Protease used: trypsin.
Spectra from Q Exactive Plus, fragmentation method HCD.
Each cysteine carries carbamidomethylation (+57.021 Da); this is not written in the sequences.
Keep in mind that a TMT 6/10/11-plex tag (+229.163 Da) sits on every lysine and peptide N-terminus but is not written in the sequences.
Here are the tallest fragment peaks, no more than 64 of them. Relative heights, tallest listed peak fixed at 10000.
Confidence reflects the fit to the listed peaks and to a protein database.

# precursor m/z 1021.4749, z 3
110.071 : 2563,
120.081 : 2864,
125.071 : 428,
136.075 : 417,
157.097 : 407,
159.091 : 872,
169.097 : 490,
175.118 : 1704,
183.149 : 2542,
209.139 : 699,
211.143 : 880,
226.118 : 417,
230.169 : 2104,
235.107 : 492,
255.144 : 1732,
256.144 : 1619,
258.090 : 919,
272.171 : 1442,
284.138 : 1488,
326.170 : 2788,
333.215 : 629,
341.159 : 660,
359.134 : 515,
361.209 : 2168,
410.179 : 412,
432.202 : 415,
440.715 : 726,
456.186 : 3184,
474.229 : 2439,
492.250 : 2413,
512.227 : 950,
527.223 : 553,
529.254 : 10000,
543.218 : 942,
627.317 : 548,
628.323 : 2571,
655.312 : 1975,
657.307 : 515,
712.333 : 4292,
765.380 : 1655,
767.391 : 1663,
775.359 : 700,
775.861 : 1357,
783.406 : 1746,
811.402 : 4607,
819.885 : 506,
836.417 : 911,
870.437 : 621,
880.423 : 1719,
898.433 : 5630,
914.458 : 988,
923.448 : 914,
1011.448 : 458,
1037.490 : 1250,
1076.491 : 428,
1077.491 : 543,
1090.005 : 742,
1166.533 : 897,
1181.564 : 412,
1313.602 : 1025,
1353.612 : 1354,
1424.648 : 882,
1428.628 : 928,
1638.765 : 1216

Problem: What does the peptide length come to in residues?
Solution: Residues: 25.

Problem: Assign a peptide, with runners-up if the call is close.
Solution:
* MMYGVSPWGDAPIDFENSAHVPCPR (0.99)

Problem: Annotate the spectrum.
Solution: y1 = 175.118, y2 = 272.171, y3 = 432.202, y4 = 529.254, y5 = 628.323, y6 = 765.380, y7 = 836.417, y8 = 923.448, y9 = 1037.490, y10 = 1166.533, y11 = 1313.602, y11^2+ = 657.307, y12 = 1428.628, y14 = 1638.765, y14^2+ = 819.885, b1 = 361.209, b2 = 492.250, b3 = 655.312, b4 = 712.333, b5 = 811.402, b6 = 898.433, b8 = 1181.564, b10 = 1353.612, b11 = 1424.648, y2-NH3 = 255.144, y4-NH3 = 512.227, b6-H2O = 880.423, a1 = 333.215, a3 = 627.317, a5 = 783.406, a6 = 870.437, internal GV = 157.097, internal AP = 169.097, internal PI-CO = 183.149, internal PI = 211.143, internal PW-CO = 256.144, internal PC = 258.090, internal PW = 284.138, internal PID = 326.170, internal PWG = 341.159, internal WGD = 359.134, internal NSAH = 410.179, internal PWGD = 456.186, internal PWGDA = 527.223, H immonium = 110.071, F immonium = 120.081, Y immonium = 136.075, W immonium = 159.091, cleaved tag = 230.169

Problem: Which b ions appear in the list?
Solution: b1, b2, b3, b4, b5, b6, b8, b10 and b11.

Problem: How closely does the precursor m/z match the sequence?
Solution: m/z calculated: 1021.4769. Resulting error: -1.9 ppm.

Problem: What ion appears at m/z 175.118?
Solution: Ion: y1. m/z: 175.118. Corresponds to the last residue (R), charge 1+.

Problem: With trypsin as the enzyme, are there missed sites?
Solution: There are none.